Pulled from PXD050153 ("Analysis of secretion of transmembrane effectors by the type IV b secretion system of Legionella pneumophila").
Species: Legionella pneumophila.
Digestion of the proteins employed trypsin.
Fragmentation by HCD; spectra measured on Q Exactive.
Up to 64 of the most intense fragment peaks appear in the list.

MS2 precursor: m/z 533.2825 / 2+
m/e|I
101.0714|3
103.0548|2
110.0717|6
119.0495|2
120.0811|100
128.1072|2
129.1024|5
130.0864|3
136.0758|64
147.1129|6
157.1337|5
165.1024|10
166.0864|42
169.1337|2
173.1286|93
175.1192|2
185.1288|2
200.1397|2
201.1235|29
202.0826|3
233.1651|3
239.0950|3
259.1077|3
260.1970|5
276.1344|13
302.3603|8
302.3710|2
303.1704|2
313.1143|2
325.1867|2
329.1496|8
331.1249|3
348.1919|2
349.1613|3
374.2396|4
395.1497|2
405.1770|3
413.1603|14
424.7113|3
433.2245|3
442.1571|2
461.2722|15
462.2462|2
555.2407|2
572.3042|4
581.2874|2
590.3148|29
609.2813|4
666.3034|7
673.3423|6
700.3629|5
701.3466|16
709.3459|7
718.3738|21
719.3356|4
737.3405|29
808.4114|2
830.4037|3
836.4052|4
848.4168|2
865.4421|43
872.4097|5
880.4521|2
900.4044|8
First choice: SLFQESNLK
Estimated probability: 99%
Chemical formula: C47H76N12O16
Error: +0.2 ppm
Cleavages seen: 7 of 8
Identified fragments: Q immonium at 101.0714 | F immonium at 120.0811 | y_1-H2O at 129.1024 | y_1-NH3 at 130.0864 | y_1 at 147.1129 | a_2 at 173.1286 | b_2 at 201.1235 | int(SN) at 202.0826 | y_2 at 260.1970 | int(FQ) at 276.1344 | int(ESN-H2O) at 313.1143 | int(ESN) at 331.1249 | b_3 at 348.1919 | y_3 at 374.2396 | int(FQE) at 405.1770 | y_7-NH3^2 at 424.7113 | y_7^2 at 433.2245 | y_4 at 461.2722 | y_5-H2O at 572.3042 | y_5 at 590.3148 | y_6-H2O at 700.3629 | y_6-NH3 at 701.3466 | y_6 at 718.3738 | y_7-NH3 at 848.4168 | y_7 at 865.4421